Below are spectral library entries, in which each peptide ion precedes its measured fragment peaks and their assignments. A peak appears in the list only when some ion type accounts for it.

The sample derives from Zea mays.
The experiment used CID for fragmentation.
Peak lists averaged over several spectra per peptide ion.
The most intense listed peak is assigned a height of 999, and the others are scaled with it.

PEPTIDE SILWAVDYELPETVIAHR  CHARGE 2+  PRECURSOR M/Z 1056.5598
{300.165, 45} int LW / {314.202, 145} b3 / {371.201, 63} int LWA / {383.210, 132} y3 / {470.269, 37} int LWAV / {472.212, 75} int WAVD / {472.285, 79} a4 / {496.290, 116} y4 / {500.279, 250} b4 / {543.321, 89} a5
{553.304, 170} b5-18 / {571.315, 412} b5 / {595.356, 62} y5 / {642.388, 72} a6 / {652.372, 132} b6-18 / {670.382, 255} b6 / {696.406, 82} y6 / {767.401, 49} b7-18 / {785.408, 224} b7 / {806.909, 78} y14(2+)
{825.448, 50} y7 / {899.948, 204} y15(2+) / {922.498, 999} y8 / {930.459, 49} b8-18 / {948.470, 129} b8 / {956.488, 126} y16(2+) / {1035.580, 322} y9 / {1047.541, 83} parent-18(2+) / {1059.501, 59} b9-18 / {1077.511, 187} b9
{1164.623, 222} y10 / {1172.589, 45} b10-18 / {1190.596, 108} b10 / {1327.685, 124} y11 / {1442.712, 143} y12 / {1541.774, 63} y13 / {1612.817, 44} y14
Confidence: confident

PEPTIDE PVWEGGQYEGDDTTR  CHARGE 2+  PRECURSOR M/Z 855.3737
{377.206, 182} y3 / {383.202, 296} b3 / {492.230, 190} y4 / {512.241, 700} b4 / {569.259, 234} b5 / {664.278, 476} y6 / {748.792, 248} y13-17(2+) / {754.340, 363} b7 / {757.302, 999} y13(2+) / {793.321, 359} y7
{846.356, 233} parent-18(2+) / {846.854, 407} parent-17(2+) / {917.402, 194} b8 / {956.381, 474} y8 / {1046.449, 154} b9 / {1084.438, 125} y9 / {1141.459, 204} y10 / {1198.481, 628} y11 / {1327.522, 245} y12 / {1513.597, 131} y13
{1514.603, 147} y13 13C
Confidence: confident